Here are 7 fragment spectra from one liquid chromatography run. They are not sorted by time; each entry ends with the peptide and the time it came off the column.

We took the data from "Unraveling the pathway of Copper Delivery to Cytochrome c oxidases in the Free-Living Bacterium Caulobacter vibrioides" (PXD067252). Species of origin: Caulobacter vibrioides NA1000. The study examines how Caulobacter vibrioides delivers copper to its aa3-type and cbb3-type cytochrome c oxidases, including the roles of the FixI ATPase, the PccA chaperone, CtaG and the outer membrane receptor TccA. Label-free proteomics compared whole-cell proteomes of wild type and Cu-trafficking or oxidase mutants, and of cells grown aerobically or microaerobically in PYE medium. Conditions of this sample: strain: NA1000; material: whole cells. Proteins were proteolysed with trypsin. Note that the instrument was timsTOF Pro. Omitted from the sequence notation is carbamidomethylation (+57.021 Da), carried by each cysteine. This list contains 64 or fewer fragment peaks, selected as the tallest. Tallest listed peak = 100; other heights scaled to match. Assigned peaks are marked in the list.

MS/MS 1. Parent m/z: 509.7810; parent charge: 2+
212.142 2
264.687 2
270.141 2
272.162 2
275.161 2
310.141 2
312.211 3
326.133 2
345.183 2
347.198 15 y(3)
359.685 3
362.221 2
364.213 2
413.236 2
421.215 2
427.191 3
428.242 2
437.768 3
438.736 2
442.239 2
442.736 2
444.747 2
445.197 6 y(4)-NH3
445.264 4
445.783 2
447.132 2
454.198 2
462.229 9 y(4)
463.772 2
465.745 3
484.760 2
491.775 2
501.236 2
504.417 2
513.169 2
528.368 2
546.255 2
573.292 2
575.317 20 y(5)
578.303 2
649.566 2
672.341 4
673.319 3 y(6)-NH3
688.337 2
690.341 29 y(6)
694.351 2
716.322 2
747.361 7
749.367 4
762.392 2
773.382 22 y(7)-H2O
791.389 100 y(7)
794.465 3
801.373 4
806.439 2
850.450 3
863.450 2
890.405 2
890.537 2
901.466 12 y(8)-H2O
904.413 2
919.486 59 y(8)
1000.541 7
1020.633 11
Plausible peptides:
* VKTDLDTAR 99%
Elution time: 15.5 minutes

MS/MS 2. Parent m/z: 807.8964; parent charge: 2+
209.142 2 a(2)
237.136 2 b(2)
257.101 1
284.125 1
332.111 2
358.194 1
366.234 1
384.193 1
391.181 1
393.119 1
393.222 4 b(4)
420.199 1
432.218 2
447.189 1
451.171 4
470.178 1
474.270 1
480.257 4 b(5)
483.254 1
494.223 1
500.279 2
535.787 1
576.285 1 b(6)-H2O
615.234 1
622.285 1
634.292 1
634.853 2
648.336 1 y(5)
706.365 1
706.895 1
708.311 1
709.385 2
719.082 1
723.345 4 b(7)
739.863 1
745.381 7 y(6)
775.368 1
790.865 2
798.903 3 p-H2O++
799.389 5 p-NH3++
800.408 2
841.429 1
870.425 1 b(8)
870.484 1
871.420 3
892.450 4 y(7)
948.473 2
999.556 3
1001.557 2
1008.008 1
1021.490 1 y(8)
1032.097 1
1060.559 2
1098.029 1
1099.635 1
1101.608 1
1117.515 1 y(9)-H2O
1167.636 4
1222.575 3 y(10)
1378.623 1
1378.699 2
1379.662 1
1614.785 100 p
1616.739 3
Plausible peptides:
* HVGVSNEFPWGVMR 99%
Elution time: 38.6 minutes

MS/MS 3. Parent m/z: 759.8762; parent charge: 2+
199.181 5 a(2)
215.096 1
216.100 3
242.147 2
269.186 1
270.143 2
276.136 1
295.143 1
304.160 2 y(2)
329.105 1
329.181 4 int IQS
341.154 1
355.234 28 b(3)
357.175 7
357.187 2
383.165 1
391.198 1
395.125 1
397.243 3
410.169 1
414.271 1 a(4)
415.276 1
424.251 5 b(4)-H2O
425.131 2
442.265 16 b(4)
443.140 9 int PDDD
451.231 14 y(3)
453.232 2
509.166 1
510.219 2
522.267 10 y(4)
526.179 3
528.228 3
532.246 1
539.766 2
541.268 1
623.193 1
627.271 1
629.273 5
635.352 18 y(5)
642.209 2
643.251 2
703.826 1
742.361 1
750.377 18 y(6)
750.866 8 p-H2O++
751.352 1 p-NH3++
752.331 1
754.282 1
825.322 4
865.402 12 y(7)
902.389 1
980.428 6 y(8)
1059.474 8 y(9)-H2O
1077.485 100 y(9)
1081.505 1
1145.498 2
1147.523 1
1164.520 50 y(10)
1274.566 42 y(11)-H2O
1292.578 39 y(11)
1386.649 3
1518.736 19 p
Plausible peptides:
* LIQSPDDDLAFER 99%
Elution time: 35.0 minutes

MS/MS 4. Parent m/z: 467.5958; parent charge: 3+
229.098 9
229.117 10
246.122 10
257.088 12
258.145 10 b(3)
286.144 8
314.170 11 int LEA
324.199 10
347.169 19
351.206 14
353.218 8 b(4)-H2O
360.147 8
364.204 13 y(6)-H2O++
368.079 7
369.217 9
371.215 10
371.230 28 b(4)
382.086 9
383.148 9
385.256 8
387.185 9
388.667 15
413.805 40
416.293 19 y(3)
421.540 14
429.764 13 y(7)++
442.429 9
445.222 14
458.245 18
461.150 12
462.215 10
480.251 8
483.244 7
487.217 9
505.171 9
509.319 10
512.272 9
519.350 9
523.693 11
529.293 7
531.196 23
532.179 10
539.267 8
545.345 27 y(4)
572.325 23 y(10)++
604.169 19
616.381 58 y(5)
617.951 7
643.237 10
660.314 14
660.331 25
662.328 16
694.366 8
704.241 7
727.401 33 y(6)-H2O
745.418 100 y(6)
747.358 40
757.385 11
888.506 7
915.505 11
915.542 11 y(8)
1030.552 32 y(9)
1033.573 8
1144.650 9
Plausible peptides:
* SAVIDGLEAELKR 99%
Elution time: 36.6 minutes

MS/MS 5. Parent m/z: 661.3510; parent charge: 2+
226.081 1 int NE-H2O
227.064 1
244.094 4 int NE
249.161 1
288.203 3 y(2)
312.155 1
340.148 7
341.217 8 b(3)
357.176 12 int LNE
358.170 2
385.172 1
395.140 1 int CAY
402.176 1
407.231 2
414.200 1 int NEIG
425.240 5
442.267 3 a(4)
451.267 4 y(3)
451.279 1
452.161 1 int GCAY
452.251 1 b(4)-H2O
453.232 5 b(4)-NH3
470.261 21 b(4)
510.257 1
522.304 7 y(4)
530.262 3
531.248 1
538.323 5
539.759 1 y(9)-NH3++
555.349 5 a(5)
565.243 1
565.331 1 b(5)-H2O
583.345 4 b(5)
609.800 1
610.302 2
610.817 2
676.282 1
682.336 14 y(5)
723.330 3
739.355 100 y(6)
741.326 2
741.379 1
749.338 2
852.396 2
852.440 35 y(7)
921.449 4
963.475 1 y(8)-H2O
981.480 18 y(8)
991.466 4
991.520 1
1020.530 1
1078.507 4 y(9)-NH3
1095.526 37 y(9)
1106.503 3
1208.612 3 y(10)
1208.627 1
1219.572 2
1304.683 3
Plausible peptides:
* LLNEIGCAYIR 99%
Elution time: 36.3 minutes

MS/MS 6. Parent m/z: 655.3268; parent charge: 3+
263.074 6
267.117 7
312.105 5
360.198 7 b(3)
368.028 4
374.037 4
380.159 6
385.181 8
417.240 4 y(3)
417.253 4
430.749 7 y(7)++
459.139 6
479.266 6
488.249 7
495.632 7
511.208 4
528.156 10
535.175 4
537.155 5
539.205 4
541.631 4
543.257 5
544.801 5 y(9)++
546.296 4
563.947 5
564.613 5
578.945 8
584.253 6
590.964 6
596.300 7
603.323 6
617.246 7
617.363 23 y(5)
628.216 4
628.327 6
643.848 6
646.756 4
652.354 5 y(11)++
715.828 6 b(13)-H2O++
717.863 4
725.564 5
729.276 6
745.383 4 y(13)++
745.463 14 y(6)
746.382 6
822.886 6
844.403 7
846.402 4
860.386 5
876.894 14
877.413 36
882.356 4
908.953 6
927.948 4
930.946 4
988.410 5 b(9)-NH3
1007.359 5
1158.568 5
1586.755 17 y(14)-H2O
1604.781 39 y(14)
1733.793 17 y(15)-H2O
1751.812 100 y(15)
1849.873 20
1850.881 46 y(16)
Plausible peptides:
* LVM(ox)DGENTEVDKTVIER 99%
Elution time: 26.1 minutes

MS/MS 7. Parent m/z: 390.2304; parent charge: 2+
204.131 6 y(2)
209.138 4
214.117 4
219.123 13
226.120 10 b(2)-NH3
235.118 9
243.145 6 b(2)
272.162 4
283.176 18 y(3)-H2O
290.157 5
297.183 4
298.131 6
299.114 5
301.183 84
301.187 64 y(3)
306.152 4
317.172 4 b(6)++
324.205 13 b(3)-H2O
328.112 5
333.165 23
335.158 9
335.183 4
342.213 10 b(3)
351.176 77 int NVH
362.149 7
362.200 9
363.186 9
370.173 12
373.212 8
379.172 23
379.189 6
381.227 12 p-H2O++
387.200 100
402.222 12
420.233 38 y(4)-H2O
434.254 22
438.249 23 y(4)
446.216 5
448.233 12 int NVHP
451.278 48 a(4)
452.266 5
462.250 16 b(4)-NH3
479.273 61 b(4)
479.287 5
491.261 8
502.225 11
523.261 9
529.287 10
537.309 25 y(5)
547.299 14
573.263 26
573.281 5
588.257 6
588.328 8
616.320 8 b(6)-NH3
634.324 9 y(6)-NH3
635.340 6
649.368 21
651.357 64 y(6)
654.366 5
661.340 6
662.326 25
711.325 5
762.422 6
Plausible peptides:
* KNVHPGK 99%
Elution time: 1.5 minutes